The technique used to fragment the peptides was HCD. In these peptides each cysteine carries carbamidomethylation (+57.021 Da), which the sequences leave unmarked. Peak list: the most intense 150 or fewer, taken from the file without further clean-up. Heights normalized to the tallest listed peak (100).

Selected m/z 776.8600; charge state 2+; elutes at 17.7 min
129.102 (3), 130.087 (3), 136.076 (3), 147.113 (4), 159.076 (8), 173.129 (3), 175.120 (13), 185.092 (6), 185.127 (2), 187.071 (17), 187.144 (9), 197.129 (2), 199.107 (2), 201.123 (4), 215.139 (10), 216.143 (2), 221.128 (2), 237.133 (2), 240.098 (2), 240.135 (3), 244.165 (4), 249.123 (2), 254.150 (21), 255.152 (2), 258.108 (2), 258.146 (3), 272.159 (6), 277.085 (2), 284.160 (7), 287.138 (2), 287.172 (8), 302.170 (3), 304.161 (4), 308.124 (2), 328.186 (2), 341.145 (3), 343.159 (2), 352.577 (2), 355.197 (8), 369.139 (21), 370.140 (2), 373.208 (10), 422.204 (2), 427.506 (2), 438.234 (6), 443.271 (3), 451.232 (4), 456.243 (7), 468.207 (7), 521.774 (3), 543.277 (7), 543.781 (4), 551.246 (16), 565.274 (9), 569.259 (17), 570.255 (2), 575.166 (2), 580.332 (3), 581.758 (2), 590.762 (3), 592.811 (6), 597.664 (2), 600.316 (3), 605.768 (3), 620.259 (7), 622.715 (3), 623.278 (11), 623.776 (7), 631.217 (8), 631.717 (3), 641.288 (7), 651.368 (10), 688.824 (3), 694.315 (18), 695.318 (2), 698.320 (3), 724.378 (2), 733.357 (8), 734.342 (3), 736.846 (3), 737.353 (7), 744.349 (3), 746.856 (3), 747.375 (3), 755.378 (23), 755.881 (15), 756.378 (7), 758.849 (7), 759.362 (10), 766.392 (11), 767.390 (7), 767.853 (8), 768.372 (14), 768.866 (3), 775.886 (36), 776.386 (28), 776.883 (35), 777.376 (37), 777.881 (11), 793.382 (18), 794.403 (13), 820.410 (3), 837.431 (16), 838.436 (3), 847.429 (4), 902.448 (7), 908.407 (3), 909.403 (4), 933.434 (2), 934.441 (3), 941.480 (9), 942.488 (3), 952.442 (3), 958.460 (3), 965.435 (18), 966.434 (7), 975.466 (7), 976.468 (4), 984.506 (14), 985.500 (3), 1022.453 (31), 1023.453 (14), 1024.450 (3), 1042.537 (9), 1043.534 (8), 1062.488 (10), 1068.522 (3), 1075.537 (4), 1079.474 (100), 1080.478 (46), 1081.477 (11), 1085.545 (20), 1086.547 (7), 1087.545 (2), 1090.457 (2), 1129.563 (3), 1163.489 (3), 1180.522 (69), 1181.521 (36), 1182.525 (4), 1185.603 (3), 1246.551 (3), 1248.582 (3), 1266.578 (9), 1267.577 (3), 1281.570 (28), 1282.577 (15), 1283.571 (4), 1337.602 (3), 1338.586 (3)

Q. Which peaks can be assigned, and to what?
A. 159.076 (b2), 173.129 (SL-CO internal), 175.120 (y1), 187.144 (LT-CO internal), 197.129 (LT-H2O internal), 201.123 (SL internal), 215.139 (LT internal), 216.143 (LT internal+i), 244.165 (a3), 254.150 (b3-H2O), 255.152 (b3-H2O+i), 272.159 (b3), 284.160 (SLT-H2O internal), 287.138 (y2-NH3), 302.170 (SLT internal), 304.161 (y2), 343.159 (VEN internal), 355.197 (b4-H2O), 373.208 (b4), 451.232 (y3), 456.243 (b5-H2O), 565.274 (y4), 581.758 (y11-H2O(2+)), 590.762 (y11(2+)), 641.288 (y12(2+)), 688.824 (y13-H2O(2+)), 694.315 (y5), 695.318 (y5+i), 767.853 (parent-H2O(2+)), 793.382 (y6), 908.407 (y7), 909.403 (y7+i), 965.435 (y8), 966.434 (y8+i), 1022.453 (y9), 1023.453 (y9+i), 1024.450 (y9+2i), 1079.474 (y10), 1080.478 (y10+i), 1081.477 (y10+2i), 1163.489 (y11-NH3), 1180.522 (y11), 1181.521 (y11+i), 1182.525 (y11+2i), 1281.570 (y12), 1282.577 (y12+i), 1283.571 (y12+2i)

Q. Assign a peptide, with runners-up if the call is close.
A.
  ASLTTGGGDVENFER (90%)

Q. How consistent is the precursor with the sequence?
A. The calculated value is m/z 776.8655, and the resulting error is -7.1 ppm.

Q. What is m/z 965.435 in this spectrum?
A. Peak at m/z 965.435, assigned y8: the last 8 residues (GDVENFER), charge 1+.

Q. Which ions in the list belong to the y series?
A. y1, y2, y3, y4, y5, y6, y7, y8, y9, y10, y11 and y12.